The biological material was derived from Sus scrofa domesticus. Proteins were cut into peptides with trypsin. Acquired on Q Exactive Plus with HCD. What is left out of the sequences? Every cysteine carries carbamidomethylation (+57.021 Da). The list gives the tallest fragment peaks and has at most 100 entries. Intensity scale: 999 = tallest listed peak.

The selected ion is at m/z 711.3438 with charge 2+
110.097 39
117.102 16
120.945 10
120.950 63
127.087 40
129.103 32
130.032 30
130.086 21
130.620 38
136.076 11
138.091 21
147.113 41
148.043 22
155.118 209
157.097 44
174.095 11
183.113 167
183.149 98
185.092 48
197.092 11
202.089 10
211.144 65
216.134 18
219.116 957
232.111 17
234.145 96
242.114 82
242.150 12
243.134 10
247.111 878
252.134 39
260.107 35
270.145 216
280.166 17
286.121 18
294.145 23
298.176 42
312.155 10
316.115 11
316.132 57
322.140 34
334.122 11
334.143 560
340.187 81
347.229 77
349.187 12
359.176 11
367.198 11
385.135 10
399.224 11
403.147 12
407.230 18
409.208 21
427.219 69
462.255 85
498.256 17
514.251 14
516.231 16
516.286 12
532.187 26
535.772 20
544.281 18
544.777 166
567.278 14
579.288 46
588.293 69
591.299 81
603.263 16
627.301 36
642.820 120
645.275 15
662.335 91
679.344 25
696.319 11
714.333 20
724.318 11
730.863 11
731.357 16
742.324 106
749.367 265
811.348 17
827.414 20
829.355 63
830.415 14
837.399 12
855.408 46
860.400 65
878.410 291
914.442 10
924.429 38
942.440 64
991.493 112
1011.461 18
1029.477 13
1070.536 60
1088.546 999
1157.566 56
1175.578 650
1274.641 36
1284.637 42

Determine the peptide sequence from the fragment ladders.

Precursor: m/z 711.3438; charge: 2+; neutral mass: 1420.673 Da.

Here is the y series, read from the C-terminus and starting from water plus a proton (19.018):
y1 147.113: +128.095 = K
y2 234.145: +87.032 = S
y3 347.229: +113.084 = L/I
y4 462.255: +115.026 = D
y5 591.299: +129.044 = E
y6 662.335: +71.036 = A
y7 749.367: +87.032 = S
y8 878.410: +129.043 = E
y9 991.493: +113.083 = L/I
y10 1088.546: +97.053 = P
y11 1175.578: +87.032 = S
y12 1274.641: +99.063 = V
Difference between MH+ and the last y ion: 147.04 = M(+15.99)

In the b series, reading runs from the N-terminus and begins at a proton (1.007):
b2 247.111: +246.104 = perhaps M(+15.99) + V (order unknown)
b3 334.143: +87.032 = S
b5 544.281: +210.138 = perhaps L/I + P (order unknown)

The peptide that matches is M[Oxidation]VSPIESAEDLSK, with a calculated mass of 1420.676 Da. The ladders do not distinguish L from I.

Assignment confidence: 99%
Ion assignments: y1 (147.113), y2 (234.145), y3 (347.229), y4 (462.255), y5 (591.299), y6 (662.335), y7 (749.367), y8 (878.410), y9 (991.493), y10 (1088.546), y10(2+) (544.777), y11 (1175.578), y11(2+) (588.293), y12 (1274.641), b2 (247.111), b3 (334.143), b5 (544.281), y1-H2O (129.103), y1-NH3 (130.086), y2-H2O (216.134), y7-H2O (731.357), y8-H2O (860.400), y10-H2O (1070.536), y10-H2O(2+) (535.772), y11-H2O (1157.566), y11-H2O(2+) (579.288), b2-CH4SO (183.113), b3-CH4SO (270.145), b3-H2O (316.132), b4-CH4SO (367.198), b10-CH4SO (1011.461), a2 (219.116), a5 (516.286), parent-CH4SO(2+) (679.344), internal-SP-CO (157.097), internal-PI-CO (183.149), internal-SP (185.092), internal-PI (211.144), internal-IE (243.134), internal-SPI-H2O (280.166), internal-SPI (298.176), internal-AED (316.115), internal-PIE (340.187), internal-SAED (403.147), internal-SPIE (427.219), internal-PIESA (498.256), internal-PIESAE (627.301)